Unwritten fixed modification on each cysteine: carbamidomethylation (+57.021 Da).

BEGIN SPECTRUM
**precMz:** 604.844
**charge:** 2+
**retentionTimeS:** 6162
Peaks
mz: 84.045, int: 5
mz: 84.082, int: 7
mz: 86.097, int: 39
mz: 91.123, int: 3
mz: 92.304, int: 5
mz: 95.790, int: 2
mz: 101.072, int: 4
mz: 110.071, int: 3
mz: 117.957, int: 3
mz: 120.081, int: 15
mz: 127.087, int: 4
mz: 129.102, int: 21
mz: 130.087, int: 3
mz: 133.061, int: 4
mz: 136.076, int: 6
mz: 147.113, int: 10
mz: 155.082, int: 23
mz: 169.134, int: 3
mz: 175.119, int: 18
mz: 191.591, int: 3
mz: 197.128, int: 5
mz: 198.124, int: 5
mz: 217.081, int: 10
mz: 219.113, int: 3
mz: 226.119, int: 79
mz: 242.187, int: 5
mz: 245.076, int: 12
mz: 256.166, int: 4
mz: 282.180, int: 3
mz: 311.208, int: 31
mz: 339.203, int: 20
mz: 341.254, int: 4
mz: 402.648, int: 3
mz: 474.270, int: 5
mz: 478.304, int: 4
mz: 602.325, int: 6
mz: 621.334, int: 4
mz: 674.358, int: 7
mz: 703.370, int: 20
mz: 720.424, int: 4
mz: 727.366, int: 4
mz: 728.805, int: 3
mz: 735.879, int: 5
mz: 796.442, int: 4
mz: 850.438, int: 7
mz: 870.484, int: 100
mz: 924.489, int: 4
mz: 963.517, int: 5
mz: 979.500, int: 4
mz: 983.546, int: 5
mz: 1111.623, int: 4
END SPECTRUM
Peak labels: 175.119: y1 +R | 674.358: y5 | 870.484: y7 +PV | 1111.623: y10 +GAL | 155.082: b2 +PG | 226.119: b3 +A | 339.203: b4 +L | 127.087: a2 | 198.124: a3 | 311.208: a4 | 169.134: PV-CO internal | 197.128: PV internal | 282.180: ALP internal | 84.045: Imm-E-H2O | 86.097: Imm-L/I
Candidates:
1. PGALPVAWLER 99%
Mods: none
Chemical formula: C57H89N15O14
Theoretical neutral mass: 1207.6713 Da
Explained intensity: 62%
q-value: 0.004
Protein match: GPI-anchor transamidase component GPAA1 (Gpaa1, Q9WTK3)
Residues: 84-94

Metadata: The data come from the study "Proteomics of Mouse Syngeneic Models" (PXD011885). Sample from Mus musculus. Peptides were produced with trypsin as the protease. Mass spectrometer Q Exactive, fragmentation HCD.